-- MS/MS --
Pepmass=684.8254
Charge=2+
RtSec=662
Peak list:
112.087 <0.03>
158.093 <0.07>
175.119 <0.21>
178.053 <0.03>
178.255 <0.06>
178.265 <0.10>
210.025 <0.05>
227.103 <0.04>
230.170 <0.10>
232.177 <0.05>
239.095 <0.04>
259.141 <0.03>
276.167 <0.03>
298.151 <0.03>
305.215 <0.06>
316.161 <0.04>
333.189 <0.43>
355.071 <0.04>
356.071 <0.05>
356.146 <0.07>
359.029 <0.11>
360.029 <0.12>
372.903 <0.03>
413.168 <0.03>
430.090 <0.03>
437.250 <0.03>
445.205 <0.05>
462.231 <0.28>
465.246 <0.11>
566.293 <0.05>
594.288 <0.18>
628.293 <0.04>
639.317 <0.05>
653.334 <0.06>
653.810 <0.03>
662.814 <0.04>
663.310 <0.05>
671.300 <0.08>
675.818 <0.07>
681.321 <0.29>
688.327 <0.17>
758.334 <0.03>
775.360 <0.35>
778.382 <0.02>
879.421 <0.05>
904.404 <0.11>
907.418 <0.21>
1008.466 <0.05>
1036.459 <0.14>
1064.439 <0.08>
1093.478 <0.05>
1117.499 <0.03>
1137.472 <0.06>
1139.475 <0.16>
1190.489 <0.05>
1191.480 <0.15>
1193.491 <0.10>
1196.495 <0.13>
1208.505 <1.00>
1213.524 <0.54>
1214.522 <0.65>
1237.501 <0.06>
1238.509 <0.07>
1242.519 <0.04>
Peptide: [TMTpro]-C[Carbamidomethyl]ESPEEGTR [confident, 99%]
Mods: a TMTpro tag on the N-terminus and carbamidomethylation on C1
Theoretical neutral mass: 1367.6312 Da
Precursor mass error: +3.7 ppm
Backbone bonds with an ion: 7 of 8
Ions assigned:
| m/z | ion |
|---|---|
| 175.12 | y1 |
| 276.17 | y2 |
| 333.19 | y3 |
| 462.23 | y4 |
| 688.33 | y6 |
| 775.36 | y7 |
| 904.40 | y8 |
| 465.25 | b1 |
| 594.29 | b2 |
| 681.32 | b3 |
| 907.42 | b5 |
| 1036.46 | b6 |
| 1093.48 | b7 |
| 158.09 | y1-NH3 |
| 259.14 | y2-NH3 |
| 316.16 | y3-NH3 |
| 445.21 | y4-NH3 |
| 671.30 | y6-NH3 |
| 758.33 | y7-NH3 |
| 663.31 | b3-H2O |
| 437.25 | a1 |
| 566.29 | a2 |
| 879.42 | a5 |
| 1008.47 | a6 |
| 675.82 | p-H2O²⁺ |
| 227.10 | int PE |
| 356.15 | int PEE |
| 413.17 | int PEEG |
| 112.09 | Imm-R-NH3 |
| 305.22 | intact tag |

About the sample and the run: The sample originates from Mus musculus. Experimental condition: material: heart. The protease used was trypsin. Data were collected with HCD fragmentation on Orbitrap Fusion Lumos.